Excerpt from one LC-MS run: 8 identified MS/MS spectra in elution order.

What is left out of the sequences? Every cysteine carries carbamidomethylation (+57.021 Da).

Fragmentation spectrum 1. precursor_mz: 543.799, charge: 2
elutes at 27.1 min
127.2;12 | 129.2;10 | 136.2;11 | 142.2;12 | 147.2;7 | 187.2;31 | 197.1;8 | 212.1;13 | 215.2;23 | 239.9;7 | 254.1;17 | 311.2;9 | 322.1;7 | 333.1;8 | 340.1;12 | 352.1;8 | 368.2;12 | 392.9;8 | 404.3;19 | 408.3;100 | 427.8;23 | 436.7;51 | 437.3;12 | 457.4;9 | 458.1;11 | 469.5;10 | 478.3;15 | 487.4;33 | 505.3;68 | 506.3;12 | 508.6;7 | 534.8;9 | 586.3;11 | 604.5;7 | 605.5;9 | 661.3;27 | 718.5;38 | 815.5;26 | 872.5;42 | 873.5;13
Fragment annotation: y_3 at 333.1, y_4 at 404.3, y_5 at 505.3, y_6 at 604.5, y_7 at 661.3, y_8 at 718.5, y_9 at 815.5, y_10 at 872.5, y_10^2 at 436.7, b_2 at 215.2, b_2-H2O at 197.1, b_3-H2O at 254.1, a_2 at 187.2, b_5-H2O or y_9^2 at 408.3, y_11^2 or y_5-H2O at 487.4, parent-H2O^2 at 534.8, y_5 isotope at 506.3, y_10 isotope at 873.5
Candidate: ITGPGGVTASAR
P(correct): 99%
Calculated monoisotopic mass: 1085.5829 Da
Bonds covered: 8 of 11
Residues the ladder does not order: I1-T2, S10-R12

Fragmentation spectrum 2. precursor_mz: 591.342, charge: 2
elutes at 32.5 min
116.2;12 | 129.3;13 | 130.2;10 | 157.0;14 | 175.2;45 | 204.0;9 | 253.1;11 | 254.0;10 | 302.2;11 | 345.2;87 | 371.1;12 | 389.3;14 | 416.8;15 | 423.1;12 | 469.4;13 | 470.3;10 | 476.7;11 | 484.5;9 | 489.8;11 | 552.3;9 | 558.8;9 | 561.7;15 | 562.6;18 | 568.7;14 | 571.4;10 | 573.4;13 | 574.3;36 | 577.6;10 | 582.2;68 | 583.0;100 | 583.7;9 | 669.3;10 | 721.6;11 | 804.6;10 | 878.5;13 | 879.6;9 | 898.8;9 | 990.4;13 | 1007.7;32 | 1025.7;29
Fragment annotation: y_1 at 175.2, y_10 at 1025.7, b_9 at 878.5, b_10 at 1007.7, a_1 at 129.3, parent-H2O^2 at 582.2
Candidate: RPNVAGLGLER
P(correct): 95%
Calculated monoisotopic mass: 1180.6677 Da
Bonds covered: 3 of 10
Residues the ladder does not order: P2-L9

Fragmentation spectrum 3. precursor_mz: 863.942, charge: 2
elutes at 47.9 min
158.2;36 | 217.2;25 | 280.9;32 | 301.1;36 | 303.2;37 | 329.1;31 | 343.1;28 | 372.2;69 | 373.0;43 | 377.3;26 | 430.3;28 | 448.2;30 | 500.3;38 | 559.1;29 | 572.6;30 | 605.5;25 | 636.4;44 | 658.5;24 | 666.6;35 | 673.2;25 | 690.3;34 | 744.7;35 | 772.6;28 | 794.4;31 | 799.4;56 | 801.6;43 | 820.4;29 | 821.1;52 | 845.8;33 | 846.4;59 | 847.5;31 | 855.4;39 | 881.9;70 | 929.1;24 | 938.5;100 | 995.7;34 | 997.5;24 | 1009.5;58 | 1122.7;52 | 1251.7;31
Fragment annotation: y_3 at 303.2, y_6 at 636.4, y_8 at 794.4, y_10 at 938.5, y_11 at 1009.5, y_12 at 1122.7, y_13 at 1251.7, b_4 at 377.3, b_9 at 846.4, a_7 at 690.3, b_9 isotope at 847.5
Candidate: FDGGVELAGSASPHVVGK
P(correct): 99%
Calculated monoisotopic mass: 1725.8686 Da
Bonds covered: 9 of 17
Residues the ladder does not order: F1-G4, A11-S12, P13-V15, V16-K18

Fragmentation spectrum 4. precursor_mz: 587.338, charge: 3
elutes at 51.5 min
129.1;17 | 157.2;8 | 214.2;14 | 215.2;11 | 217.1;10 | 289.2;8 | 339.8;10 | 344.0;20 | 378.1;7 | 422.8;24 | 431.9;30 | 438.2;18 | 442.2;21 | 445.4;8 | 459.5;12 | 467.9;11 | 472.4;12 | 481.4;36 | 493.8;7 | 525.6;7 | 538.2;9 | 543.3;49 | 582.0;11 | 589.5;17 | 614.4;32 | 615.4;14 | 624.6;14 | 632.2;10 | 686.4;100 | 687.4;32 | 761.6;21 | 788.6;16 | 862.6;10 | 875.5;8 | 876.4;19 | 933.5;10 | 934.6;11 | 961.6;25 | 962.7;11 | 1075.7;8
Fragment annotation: y_4 at 442.2, y_5 at 589.5, y_6 at 686.4, y_6^2 at 344.0, y_14^2 at 788.6, b_7 at 761.6, b_8 at 862.6, b_8^2 at 431.9, b_9 at 961.6, b_9^2 at 481.4, b_10^2 at 538.2, b_8-H2O^2 at 422.8, b_9-H2O^2 at 472.4, a_2 at 157.2, y_6 isotope at 687.4, b_9 isotope at 962.7
Candidate: LAHRPADTVLPFPVRA
P(correct): 90%
Calculated monoisotopic mass: 1758.9893 Da
Bonds covered: 7 of 15
Residues the ladder does not order: L1-A2, H3-D7, P13-A16

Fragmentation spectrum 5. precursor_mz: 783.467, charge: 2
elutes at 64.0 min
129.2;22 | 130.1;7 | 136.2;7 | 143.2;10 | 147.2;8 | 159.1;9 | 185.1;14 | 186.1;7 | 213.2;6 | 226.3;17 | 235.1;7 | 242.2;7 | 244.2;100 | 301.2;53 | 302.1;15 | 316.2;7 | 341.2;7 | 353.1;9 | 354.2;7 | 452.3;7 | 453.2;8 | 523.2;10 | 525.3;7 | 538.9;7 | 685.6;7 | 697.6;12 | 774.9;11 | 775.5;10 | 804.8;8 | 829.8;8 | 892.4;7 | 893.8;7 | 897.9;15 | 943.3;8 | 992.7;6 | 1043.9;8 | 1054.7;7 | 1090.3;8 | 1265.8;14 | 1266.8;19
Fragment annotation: y_1 at 147.2, y_3 at 301.2, b_2 at 226.3, b_7 at 697.6, b_12 at 1265.8, y_1-H2O at 129.2, parent-H2O^2 at 774.9
Candidate: KPTGTLVLDNLLPGK
P(correct): 90%
Calculated monoisotopic mass: 1564.9188 Da
Bonds covered: 4 of 14
Residues the ladder does not order: K1-P2, T3-V7, L8-L12, P13-G14

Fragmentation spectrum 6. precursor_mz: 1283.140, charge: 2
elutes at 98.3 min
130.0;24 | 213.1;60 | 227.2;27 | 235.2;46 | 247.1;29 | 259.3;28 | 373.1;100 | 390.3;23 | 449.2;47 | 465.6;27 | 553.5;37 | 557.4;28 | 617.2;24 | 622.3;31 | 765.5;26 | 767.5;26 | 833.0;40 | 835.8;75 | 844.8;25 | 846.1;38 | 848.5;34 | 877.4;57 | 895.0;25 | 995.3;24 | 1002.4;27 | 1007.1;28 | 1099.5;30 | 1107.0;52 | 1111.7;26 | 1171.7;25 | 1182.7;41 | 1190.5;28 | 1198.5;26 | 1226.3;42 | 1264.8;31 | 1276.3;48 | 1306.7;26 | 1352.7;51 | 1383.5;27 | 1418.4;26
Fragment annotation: y_3 at 373.1, y_6 at 765.5, y_8 at 1111.7, y_9 at 1182.7, y_11 at 1352.7, y_15^2 at 846.1, b_2 at 213.1, b_14 at 1383.5, y_1-NH3 at 130.0, a_6 at 617.2
Candidate: LVVYGIDDPAVAGIACWYTQPEK
P(correct): 90%
Calculated monoisotopic mass: 2564.2621 Da
Bonds covered: 7 of 22
Residues the ladder does not order: L1-V2, V3-D8, P9-A12, G13-I14, C16-W17, Y18-Q20, P21-K23

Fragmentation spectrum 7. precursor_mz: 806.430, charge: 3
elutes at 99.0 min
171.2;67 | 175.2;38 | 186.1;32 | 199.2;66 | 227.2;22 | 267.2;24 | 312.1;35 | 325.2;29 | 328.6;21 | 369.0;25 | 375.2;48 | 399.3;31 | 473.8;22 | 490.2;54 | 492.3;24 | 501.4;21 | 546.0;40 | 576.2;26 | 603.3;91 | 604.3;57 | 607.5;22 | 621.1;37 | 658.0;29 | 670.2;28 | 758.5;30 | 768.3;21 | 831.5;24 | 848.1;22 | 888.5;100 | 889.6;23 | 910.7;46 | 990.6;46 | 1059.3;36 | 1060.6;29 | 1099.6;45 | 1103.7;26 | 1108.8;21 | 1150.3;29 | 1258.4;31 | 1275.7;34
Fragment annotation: y_1 at 175.2, y_3 at 375.2, y_4 at 490.2, y_5 at 603.3, y_7 at 831.5, y_8 at 888.5, y_10 at 1103.7, b_2 at 199.2, b_3 at 312.1, b_4 at 399.3, b_14^2 at 658.0, a_2 at 171.2, y_8 isotope at 889.6
Candidate: VVISGMGIVSSIGNNTGEVLDSLR
P(correct): 90%
Calculated monoisotopic mass: 2416.2632 Da
Bonds covered: 10 of 23
Residues the ladder does not order: G5-N14, N15-T16, E18-V19, S22-L23

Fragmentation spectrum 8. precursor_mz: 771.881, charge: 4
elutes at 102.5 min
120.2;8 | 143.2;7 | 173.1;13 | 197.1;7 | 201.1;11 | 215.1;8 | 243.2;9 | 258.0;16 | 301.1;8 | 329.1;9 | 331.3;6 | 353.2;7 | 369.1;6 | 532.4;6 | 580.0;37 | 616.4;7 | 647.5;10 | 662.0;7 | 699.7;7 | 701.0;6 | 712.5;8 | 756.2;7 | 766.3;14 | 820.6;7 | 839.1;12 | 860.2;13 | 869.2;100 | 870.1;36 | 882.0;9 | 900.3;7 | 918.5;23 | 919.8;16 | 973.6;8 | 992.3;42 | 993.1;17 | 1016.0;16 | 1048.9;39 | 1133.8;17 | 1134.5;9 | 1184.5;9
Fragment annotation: y_2 at 331.3, y_10^2 at 647.5, y_13^2 at 820.6, y_14^2 at 869.2, y_14^3 at 580.0, y_16^2 at 992.3, y_17^2 at 1048.9, y_17^3 at 699.7, y_19^2 at 1133.8, y_19^3 at 756.2, y_20^2 at 1184.5, y_21^3 at 839.1, y_22^3 at 882.0, b_2 at 201.1, b_3 at 258.0, b_4 at 329.1, y_7-H2O at 900.3, a_2 at 173.1, a_4 at 301.1, y_14-H2O^2 or y_14-NH3^2 at 860.2, y_15^2 or y_7 at 918.5, F immonium at 120.2
Candidate: AEGALEFTGLLFVPSMKPFMPMEDDRR
P(correct): 99%
Calculated monoisotopic mass: 3083.4919 Da
Bonds covered: 13 of 26
Residues the ladder does not order: A1-E2, G9-L10, F12-V13, S15-K17, P18-D25

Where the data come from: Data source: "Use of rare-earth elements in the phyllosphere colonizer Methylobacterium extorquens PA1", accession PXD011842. The sample under study is from Methylorubrum extorquens PA1. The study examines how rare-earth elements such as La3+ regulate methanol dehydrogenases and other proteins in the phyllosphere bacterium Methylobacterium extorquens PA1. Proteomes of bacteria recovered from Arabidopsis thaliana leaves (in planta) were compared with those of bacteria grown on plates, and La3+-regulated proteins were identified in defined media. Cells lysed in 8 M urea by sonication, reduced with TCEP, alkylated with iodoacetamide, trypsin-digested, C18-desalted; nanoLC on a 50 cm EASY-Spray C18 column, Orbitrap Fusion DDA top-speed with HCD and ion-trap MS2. Experimental condition: strain: PA1; material: bacterial cells. Proteins were proteolysed with trypsin. Mass spectrometer: Orbitrap Fusion. Fragmentation method: HCD. MS2 resolution: low (0.5 m/z tolerance).